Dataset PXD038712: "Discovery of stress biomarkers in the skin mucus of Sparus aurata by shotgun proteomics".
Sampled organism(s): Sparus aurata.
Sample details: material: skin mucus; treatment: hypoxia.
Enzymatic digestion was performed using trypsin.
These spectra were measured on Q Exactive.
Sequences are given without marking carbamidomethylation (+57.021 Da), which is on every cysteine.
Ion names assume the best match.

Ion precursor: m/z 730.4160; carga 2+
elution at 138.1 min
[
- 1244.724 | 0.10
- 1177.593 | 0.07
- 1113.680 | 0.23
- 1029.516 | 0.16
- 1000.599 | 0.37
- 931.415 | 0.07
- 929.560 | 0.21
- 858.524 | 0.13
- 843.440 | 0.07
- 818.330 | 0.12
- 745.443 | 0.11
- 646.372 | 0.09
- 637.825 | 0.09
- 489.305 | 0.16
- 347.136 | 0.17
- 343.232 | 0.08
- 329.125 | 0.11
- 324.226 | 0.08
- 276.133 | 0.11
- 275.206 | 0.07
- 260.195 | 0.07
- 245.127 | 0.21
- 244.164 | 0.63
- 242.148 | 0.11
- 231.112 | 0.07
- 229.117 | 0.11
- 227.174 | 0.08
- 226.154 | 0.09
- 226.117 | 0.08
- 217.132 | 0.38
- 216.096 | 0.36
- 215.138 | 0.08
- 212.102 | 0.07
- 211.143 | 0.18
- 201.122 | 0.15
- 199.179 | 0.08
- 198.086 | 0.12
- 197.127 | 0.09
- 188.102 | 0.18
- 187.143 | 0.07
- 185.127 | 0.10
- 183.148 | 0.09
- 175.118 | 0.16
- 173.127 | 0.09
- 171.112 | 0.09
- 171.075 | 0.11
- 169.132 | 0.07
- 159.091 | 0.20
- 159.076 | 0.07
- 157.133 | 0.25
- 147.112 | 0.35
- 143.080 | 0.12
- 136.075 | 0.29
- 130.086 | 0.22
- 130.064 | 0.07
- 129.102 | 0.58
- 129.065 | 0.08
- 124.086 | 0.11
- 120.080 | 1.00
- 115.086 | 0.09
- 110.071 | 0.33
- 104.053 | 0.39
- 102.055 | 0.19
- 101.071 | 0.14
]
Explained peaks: {"147.11": "y1 +K", "275.21": "y2 +K", "646.37": "y5 +EEL", "745.44": "y6 +V", "858.52": "y7 +L", "929.56": "y8 +A", "1000.60": "y9 +A", "1113.68": "y10 +L", "1244.72": "y11 +M", "216.10": "b2 +NT", "347.14": "b3 +M", "129.10": "y1-H2O", "130.09": "y1-NH3", "198.09": "b2-H2O", "329.13": "b3-H2O", "188.10": "a2", "102.06": "imm E", "104.05": "imm M"}
Call: NTMLAALVEELKK
How sure: very high
Other possibilities: n/a
Mods: none; Precursor error: +4.0 ppm; Matched intensity: 36%; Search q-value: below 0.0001